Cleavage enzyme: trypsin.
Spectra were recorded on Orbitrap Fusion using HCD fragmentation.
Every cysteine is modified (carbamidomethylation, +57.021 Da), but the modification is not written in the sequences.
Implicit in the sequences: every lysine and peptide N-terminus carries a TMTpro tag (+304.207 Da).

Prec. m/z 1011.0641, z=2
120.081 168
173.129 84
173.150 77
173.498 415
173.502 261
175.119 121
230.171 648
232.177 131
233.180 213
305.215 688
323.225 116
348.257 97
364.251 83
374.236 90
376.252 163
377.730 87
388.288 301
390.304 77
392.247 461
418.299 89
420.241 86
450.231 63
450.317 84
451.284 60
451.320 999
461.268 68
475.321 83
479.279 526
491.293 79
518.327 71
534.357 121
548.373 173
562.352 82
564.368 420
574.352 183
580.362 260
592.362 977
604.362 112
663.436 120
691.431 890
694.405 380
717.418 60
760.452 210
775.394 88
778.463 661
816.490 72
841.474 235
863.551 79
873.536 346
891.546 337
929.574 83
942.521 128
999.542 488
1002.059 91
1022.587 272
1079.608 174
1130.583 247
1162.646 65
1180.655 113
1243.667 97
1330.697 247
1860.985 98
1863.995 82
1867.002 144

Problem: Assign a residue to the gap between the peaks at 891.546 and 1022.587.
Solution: The spacing comes out at 131.041. That corresponds to methionine (M), residue mass 131.040.

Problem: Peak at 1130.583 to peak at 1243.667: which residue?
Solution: Between the peaks lies a gap of 113.084, matching leucine or isoleucine (L/I), for which the residue mass is 113.084.

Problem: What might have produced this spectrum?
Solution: SSLVSLMGTFNEK
Confidence in the match: firm

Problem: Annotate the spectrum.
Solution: 451.32 [y1] | 592.36 [b3] | 691.43 [b4] | 305.22 [whole tag] | 778.46 [b5] | 479.28 [b2] | 999.54 [y6] | 392.25 [b1] | 564.37 [a3] | 694.41 [y3] | 873.54 [b6-H2O] | 891.55 [b6] | 1022.59 [b7] | 580.36 [y2] | 1130.58 [y7] | 1330.70 [y9] | 841.47 [y4] | 760.45 [b5-H2O] | 574.35 [b3-H2O] | 1079.61 [b8] | 120.08 [immonium F] | 942.52 [y5] | 663.44 [a4] | 1180.66 [b9] | 1243.67 [y8] | 1002.06 [precursor-H2O++] | 364.25 [a1] | 562.35 [y2-H2O] | 863.55 [a6] | 461.27 [b2-H2O] | 1162.65 [b9-H2O] | 451.28 [a2]

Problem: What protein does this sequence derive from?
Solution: Cytochrome P450, family 46, subfamily a, polypeptide 1 (Cyp46a1, A0ABK0LFA2), residues 148 to 160; the same sequence is also encoded elsewhere (other genes: 1).

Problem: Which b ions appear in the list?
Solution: b1, b2, b3, b4, b5, b6, b7, b8 and b9.

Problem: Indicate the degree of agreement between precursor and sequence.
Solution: m/z (calc) = 1011.0653; error = -1.2 ppm.